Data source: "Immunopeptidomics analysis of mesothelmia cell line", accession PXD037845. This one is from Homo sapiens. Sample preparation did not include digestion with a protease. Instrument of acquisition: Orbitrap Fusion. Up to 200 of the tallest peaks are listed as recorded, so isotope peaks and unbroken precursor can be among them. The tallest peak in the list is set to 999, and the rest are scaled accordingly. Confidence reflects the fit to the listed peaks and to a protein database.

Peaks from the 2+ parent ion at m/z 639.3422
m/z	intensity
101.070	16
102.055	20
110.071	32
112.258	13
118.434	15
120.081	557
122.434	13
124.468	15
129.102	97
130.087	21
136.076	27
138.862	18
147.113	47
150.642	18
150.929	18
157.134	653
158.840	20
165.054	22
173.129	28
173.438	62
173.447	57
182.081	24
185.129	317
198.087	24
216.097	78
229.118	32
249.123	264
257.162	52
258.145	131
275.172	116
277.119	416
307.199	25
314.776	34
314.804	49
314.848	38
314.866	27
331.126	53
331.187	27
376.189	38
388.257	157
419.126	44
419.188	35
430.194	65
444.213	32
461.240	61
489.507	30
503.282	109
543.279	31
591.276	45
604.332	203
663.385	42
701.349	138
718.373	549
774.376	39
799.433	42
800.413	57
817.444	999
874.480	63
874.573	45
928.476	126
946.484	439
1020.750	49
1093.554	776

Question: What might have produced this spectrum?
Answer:
1. AIFEVNTDLQK, 99%

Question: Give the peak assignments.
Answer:
y7+: 817.444
y9+: 1093.554
a2+: 157.134
imm. F: 120.081
y6+: 718.373
y8+: 946.484
internal-FE: 277.119
b2+: 185.129
internal-FE-CO: 249.123
y5+: 604.332
y3+: 388.257
y6-NH3+: 701.349
y2-NH3+: 258.145
y8-H2O+: 928.476
y2+: 275.172
y4+: 503.282
y1-H2O+: 129.102
internal-NT: 216.097
internal-VNTD: 430.194
b4+: 461.240
y7-NH3+: 800.413
internal-NTD: 331.126
y2-H2O+: 257.162
y1+: 147.113
y7-H2O+: 799.433
internal-FEV: 376.189
internal-EVNT: 444.213
internal-EV: 229.118
internal-NT-H2O: 198.087
y1-NH3+: 130.087
imm. E: 102.055
imm. Q: 101.070

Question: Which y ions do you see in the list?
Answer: y1, y2, y3, y4, y5, y6, y7, y8 and y9.

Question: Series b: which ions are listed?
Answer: b2 and b4.

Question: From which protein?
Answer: Transmembrane protein 131 (TMEM131, Q92545), residues 804 to 814.